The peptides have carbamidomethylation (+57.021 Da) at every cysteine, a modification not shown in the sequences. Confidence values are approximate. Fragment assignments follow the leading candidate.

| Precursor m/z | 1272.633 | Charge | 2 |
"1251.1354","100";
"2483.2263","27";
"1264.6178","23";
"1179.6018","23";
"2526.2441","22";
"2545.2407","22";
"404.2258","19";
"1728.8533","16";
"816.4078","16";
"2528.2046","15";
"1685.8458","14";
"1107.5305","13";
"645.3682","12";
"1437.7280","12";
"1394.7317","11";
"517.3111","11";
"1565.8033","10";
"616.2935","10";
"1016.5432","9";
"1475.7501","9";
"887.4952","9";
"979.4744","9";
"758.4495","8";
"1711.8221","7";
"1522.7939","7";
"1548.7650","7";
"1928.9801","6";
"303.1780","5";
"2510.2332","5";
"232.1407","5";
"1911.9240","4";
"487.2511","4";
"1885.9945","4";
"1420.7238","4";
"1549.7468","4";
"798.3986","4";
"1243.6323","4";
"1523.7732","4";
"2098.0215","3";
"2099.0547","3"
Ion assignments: 232.1407 = y2 | 303.1780 = y3 | 404.2258 = y4 | 487.2511 = b5 | 517.3111 = y5 | 616.2935 = b6 | 645.3682 = y6 | 758.4495 = y7 | 798.3986 = b8-H2O | 816.4078 = b8 | 887.4952 = y8 | 979.4744 = b9 | 1016.5432 = y9 | 1107.5305 = b10 | 1179.6018 = y10 | 1437.7280 = y12 | 1548.7650 = y13-NH3 | 1565.8033 = y13 | 1711.8221 = y14-NH3 | 1728.8533 = y14 | 1928.9801 = y16
Best hit: SKAEAESLYQSK[Carbamyl]YEELQITAGR (0.90)
Molecular formula: C109H174N30O40
Calculated mass: 2543.2504 Da
Bonds covered: 14 of 21
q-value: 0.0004
Protein: Keratin, type II cytoskeletal 1 (KRT1, P04264)
Residues: 365-386
Measured neutral mass: 2543.251 Da

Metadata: Sample from Pseudomonas aeruginosa BWHPSA046. The protein sample was treated with trypsin for digestion. The measurements were made on Q Exactive Plus. Note that fragments of known charge are reported as if singly charged.